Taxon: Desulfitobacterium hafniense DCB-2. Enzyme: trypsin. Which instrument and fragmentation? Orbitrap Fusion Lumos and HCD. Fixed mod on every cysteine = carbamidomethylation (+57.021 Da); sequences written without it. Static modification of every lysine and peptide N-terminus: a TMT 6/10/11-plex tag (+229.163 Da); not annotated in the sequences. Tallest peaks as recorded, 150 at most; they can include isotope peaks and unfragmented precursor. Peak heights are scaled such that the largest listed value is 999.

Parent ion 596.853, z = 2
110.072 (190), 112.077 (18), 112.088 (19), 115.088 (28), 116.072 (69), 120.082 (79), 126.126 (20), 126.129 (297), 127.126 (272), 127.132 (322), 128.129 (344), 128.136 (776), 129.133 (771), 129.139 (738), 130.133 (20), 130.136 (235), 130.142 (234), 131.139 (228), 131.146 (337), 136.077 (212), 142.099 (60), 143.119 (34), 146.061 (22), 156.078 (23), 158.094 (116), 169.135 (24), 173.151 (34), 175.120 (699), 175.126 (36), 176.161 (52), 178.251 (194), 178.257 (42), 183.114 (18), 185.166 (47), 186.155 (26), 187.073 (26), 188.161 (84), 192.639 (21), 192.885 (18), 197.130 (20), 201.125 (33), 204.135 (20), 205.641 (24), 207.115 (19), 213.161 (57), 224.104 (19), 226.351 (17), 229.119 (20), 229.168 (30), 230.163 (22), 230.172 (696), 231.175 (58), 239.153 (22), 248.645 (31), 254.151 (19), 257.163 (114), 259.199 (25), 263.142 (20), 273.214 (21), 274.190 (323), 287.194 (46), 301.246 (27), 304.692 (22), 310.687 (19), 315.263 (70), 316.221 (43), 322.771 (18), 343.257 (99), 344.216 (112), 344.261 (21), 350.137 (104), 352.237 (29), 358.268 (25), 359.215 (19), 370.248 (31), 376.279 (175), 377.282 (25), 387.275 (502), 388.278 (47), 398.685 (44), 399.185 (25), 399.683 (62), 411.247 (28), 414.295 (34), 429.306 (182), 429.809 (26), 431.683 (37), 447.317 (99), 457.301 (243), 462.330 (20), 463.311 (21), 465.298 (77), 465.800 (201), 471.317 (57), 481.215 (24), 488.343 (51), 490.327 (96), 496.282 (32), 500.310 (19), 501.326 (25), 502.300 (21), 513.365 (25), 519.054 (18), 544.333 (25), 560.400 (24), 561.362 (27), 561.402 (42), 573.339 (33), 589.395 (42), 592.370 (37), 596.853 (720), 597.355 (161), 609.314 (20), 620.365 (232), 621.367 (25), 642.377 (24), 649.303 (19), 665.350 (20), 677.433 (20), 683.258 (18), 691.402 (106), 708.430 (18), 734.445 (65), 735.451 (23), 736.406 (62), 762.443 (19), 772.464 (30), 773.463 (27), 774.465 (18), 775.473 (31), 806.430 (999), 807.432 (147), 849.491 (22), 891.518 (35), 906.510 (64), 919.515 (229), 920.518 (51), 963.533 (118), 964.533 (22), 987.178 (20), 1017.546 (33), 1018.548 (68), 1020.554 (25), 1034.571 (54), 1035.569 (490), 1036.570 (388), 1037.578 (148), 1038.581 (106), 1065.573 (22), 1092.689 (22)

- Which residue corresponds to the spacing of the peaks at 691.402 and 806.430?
  Difference 115.028, in line with aspartate (D) (residue mass 115.027).

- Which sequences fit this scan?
  1. GGIYADLVR | 0.99

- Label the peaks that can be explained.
  imm(R-NH3) 112.088, reporter 126.126, reporter 126.129, reporter 127.126, reporter 127.132, reporter 128.129, reporter 128.136, reporter 129.133, reporter 129.139, reporter 130.133, reporter 130.136, reporter 130.142, reporter 131.139, reporter 131.146, imm(Y) 136.077, y1-NH3 158.094, y1 175.120, LV-CO internal 185.166, AD internal 187.073, DL-CO internal 201.125, LV internal 213.161, DL internal 229.119, cleaved tag 230.172, cleaved tag iso1 231.175, y2-NH3 257.163, a1 259.199, y2 274.190, b1 287.194, a2 316.221, b2 344.216, YAD internal 350.137, y3-NH3 370.248, y3 387.275, y3 iso1 388.278, a3 429.306, b3 457.301, y4 502.300, y5 573.339, a4 592.370, prec++ 596.853, prec++ iso1 597.355, b4 620.365, b4 iso1 621.367, b5 691.402, y6 736.406, b6 806.430, b6 iso1 807.432, y7 849.491, a7 891.518, y8 906.510, b7 919.515, b7 iso1 920.518

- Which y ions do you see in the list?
  y1, y2, y3, y4, y5, y6, y7 and y8.

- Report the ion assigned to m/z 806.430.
  The ion at m/z 806.430 is b6, corresponding to the first 6 residues (GGIYAD), charge 1+.

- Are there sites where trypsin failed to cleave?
  It has none.